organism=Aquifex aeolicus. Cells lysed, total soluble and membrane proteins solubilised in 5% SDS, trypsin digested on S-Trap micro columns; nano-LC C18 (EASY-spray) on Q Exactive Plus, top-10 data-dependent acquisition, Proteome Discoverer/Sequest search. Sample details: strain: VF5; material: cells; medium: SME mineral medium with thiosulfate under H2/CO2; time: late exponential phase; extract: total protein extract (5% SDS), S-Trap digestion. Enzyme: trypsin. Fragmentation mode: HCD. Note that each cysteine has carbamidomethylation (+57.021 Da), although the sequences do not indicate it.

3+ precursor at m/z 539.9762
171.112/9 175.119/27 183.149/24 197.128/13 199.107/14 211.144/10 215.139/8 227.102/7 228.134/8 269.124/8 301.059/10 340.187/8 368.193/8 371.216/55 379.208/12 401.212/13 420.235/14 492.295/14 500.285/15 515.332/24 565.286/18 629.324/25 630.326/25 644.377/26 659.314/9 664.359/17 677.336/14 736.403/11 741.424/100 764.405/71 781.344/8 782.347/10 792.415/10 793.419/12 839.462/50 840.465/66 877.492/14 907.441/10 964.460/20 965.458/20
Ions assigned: {"b2": 171.112, "y1": 175.119, "int(IP-CO)": 183.149, "int(IT-H2O)": 197.128, "int(PE-CO)": 199.107, "int(IP)": 211.144, "int(IT)": 215.139, "int(PE)": 227.102, "int(NL)": 228.134, "int(IPE)": 340.187, "y6^2": 371.216, "b4": 379.208, "b5": 492.295, "y4": 515.332, "y5": 644.377, "y6": 741.424, "b9": 764.405, "b10": 877.492}
Top hit: GIAHITGGGIPENLIR (0.99)
Molecular formula: C71H120N22O21
Theoretical neutral mass: 1616.8998 Da
Error: +4.3 ppm
Intensity explained: 53%
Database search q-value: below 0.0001
Taxon: Aquifex aeolicus
Order not fixed by the main ion series: G1-I2, A3-H4, T6-G9, N13-I15
Likely co-fragmented peptide: VGGATYQVPIEVPER, 3+, precursor 538.95. Ions: y3 401.212, y4 500.285, y5 629.324, y7 839.462